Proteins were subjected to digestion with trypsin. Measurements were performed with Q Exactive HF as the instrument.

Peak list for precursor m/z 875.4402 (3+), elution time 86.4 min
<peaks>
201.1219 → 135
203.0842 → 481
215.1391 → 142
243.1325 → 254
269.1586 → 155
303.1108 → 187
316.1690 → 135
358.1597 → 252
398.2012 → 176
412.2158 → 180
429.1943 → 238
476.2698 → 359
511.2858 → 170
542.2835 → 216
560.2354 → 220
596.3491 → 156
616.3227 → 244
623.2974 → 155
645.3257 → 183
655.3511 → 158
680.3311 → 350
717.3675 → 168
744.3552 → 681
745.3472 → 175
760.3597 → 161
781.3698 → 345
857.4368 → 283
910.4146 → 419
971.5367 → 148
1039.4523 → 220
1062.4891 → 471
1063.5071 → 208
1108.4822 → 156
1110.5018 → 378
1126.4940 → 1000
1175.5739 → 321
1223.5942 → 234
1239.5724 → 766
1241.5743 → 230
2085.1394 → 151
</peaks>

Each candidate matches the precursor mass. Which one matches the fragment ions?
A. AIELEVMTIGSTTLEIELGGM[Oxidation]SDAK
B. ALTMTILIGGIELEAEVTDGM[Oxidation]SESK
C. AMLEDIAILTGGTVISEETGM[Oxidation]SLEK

C, peptide AMLEDIAILTGGTVISEETGM[Oxidation]SLEK. Tally of matched b and y ions: 0 for A, 0 for B and 13 for C.

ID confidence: 0.99
Matched peaks:
  201.1219 internal TV
  203.0842 b(2)+
  215.1391 internal LT
  243.1325 internal LE
  316.1690 b(3)+
  358.1597 internal LED
  429.1943 internal EDIA
  476.2698 y(4)+
  560.2354 b(5)+
  616.3227 y(6)-CH4SO+
  623.2974 y(5)+
  680.3311 y(6)+
  744.3552 b(7)+
  781.3698 y(7)+
  857.4368 b(8)+
  910.4146 y(8)+
  1039.4523 y(9)+
  1062.4891 y(10)-CH4SO+
  1108.4822 y(10)-H2O+
  1126.4940 y(10)+
  1175.5739 y(11)-CH4SO+
  1239.5724 y(11)+